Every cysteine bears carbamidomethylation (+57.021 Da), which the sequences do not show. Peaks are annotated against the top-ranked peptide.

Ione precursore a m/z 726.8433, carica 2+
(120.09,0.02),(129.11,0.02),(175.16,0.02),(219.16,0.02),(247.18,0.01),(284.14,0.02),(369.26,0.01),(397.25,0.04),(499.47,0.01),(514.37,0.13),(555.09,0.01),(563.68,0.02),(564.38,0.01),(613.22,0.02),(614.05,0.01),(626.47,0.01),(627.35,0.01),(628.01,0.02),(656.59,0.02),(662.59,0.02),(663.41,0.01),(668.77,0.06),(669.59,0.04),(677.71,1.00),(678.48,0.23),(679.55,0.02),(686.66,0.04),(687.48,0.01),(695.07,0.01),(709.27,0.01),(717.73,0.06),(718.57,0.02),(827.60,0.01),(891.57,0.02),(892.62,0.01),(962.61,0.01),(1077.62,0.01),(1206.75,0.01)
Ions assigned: 175.16 = y(1) | 219.16 = a(2) | 563.68 = y(5) | 677.71 = y(12)++
Rank 1: VFEDADNVAM(+15.99)AVR (confidence 0.99)
Chemical formula: C61H97N17O22S | Bond coverage: 3 of 12 | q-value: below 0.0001 | Source protein: Uncharacterized protein (TGME49_260180, A0A125YTD8) | Location: 129-141 | Species: Toxoplasma gondii | Order not shown by the fragments: F2-V8, A9-V12

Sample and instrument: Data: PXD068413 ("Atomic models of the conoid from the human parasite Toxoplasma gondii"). Biological source: Toxoplasma gondii. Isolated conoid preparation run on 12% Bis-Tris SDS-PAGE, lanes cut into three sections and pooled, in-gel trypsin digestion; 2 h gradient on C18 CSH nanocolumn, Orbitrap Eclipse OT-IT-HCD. Enzyme: trypsin. The mass spectrometer used for acquisition was Orbitrap Eclipse. Fragment m/z values are accurate only to about 0.5.